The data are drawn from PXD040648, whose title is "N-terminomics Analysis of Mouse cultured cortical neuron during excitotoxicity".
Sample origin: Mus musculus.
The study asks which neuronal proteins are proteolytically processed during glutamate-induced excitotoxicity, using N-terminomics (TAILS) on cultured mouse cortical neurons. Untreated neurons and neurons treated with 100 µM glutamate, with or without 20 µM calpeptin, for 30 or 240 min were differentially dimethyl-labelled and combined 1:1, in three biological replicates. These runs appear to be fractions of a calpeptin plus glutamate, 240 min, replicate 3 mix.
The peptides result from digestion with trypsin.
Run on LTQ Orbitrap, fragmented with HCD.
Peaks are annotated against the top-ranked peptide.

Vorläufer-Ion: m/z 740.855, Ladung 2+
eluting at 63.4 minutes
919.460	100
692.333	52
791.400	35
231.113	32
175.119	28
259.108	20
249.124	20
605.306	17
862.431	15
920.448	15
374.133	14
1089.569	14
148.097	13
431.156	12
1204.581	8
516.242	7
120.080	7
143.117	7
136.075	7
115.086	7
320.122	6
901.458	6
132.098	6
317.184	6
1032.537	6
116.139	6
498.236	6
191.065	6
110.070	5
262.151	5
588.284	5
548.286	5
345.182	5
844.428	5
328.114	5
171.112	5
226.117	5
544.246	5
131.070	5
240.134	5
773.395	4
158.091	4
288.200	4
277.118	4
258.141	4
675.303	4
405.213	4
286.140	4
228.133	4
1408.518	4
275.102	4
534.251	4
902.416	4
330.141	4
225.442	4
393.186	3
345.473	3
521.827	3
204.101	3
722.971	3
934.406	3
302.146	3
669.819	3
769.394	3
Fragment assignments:
y1: 175.12
y2: 262.15
y6: 548.29
y7: 605.31
y8: 692.33
y9: 791.40
y10: 862.43
y11: 919.46
y12: 1032.54
y13: 1089.57
y14: 1204.58
b2: 277.12
y1-NH3: 158.09
y3-H2O: 345.18
y8-NH3: 675.30
y9-H2O: 773.40
y10-H2O: 844.43
y11-H2O: 901.46
b2-H2O: 259.11
b3-H2O: 374.13
b4-H2O: 431.16
b5-H2O: 544.25
a2: 249.12
GI-CO internal: 143.12
GI internal: 171.11
GIG internal: 228.13
DGI internal: 286.14
FDG internal: 320.12
immonium F: 120.08
Match: EFDGIGAVSGGGATSR (almost certain)
Mods: none; Theoretical neutral mass: 1479.6954 Da; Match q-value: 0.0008; Protein: Galactocerebrosidase (Galc, P54818); Position in protein: 54-69; Residues the ladder does not order: E1-F2, G11-T14